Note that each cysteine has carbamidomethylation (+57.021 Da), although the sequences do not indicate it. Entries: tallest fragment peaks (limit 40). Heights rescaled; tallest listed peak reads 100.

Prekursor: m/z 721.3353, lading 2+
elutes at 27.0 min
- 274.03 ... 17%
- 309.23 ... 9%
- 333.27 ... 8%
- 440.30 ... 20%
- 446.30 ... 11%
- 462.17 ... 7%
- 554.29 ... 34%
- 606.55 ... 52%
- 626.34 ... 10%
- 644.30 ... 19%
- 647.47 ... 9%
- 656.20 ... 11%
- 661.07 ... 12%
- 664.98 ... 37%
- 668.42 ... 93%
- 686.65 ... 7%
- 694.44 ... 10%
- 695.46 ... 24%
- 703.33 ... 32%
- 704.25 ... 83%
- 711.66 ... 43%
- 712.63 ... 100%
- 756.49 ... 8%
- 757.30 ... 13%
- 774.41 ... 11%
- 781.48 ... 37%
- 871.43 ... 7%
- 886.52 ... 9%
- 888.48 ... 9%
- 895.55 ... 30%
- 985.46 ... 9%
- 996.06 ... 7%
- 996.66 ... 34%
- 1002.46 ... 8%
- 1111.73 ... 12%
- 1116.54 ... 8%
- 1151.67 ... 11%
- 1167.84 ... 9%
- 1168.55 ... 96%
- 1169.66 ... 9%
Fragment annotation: {"precursor-H2O++": 712.63, "y10": 1168.55, "y5": 668.42, "y6": 781.48, "y11++": 664.98, "y8": 996.66, "y4": 554.29, "y7": 895.55, "y3": 440.30, "b6-NH3": 644.30, "b2": 274.03, "b7-NH3": 757.30, "y9": 1111.73, "b6": 661.07, "y10-NH3": 1151.67, "b4": 446.30, "b7": 774.41, "y2": 309.23, "b9-NH3": 985.46, "y10 iso1": 1169.66, "b8": 888.48, "b9": 1002.46, "b7-H2O": 756.49, "b10-NH3": 1116.54, "b8-NH3": 871.43}
Sequences that fit:
- LCGDTNLNNMQR(+6.02) (secure)
Formula: C49[13C]6H94N20O21S2 | Calculated mass: 1440.6545 Da | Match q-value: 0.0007 | Observed mass: 1440.656 Da | Stretches of unproven order: Q11-R12

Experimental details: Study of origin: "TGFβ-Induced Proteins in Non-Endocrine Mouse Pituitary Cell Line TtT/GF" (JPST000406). Biological source: Mus musculus. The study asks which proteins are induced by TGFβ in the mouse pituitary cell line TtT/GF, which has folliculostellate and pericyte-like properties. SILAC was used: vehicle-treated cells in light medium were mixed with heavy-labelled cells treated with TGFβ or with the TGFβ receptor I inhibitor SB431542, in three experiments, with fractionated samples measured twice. Recorded for this sample: strain: TtT/GF; material: cultured cells; silac mix: vehicle (light) and TGFβ (heavy); fraction: fraction 8. For digestion, trypsin was used. Instrument = LTQ Orbitrap. Expect fragment mass errors of up to 0.5 m/z.